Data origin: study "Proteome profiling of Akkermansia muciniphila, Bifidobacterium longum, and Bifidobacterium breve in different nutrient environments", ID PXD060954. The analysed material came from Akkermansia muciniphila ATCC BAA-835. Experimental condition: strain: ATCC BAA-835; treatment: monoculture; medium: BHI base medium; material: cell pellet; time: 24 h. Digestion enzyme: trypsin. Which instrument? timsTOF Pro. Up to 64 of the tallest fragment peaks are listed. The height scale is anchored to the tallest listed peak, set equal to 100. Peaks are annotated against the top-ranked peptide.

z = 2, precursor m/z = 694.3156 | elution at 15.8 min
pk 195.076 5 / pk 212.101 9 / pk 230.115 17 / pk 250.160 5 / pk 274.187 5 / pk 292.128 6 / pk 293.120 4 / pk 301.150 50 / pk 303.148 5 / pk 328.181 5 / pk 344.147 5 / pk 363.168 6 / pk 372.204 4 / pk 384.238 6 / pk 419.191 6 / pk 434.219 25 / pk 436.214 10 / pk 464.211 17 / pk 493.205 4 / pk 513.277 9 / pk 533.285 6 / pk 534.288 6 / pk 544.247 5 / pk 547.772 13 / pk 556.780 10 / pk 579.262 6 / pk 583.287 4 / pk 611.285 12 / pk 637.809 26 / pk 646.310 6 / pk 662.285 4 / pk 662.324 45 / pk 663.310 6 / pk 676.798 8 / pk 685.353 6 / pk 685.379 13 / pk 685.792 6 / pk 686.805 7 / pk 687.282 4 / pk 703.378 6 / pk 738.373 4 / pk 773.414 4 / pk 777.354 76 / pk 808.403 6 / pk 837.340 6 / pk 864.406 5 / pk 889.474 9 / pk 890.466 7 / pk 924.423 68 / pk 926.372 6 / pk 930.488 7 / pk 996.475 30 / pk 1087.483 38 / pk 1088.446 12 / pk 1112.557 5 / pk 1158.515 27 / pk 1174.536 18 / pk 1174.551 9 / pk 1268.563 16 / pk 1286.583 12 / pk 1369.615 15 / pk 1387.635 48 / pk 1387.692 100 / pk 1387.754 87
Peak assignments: 434.22 y3, 533.29 y4, 662.32 y5, 777.35 y6, 924.42 y7, 1087.48 y8, 544.25 y8^2, 1158.52 y9, 1286.58 y10, 230.12 b2, 301.15 b3, 464.21 b4, 611.29 b5, 1268.56 y10-18, 212.10 b2-18, 837.34 b7-18, 583.29 a5, 685.79 p-17^2, 1387.64 p, 344.15 internal-DEV, 363.17 internal-QAY
Candidate peptides:
1) TQAYFDEVVC[+57.0215]R, probability 99%
Error: -5.2 ppm | Share of listed intensity explained: 49% | Backbone bonds with an ion: 8 of 10 | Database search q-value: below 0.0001 | Source protein: Transcriptional regulator, ArsR family (Amuc_1067, B2UR08)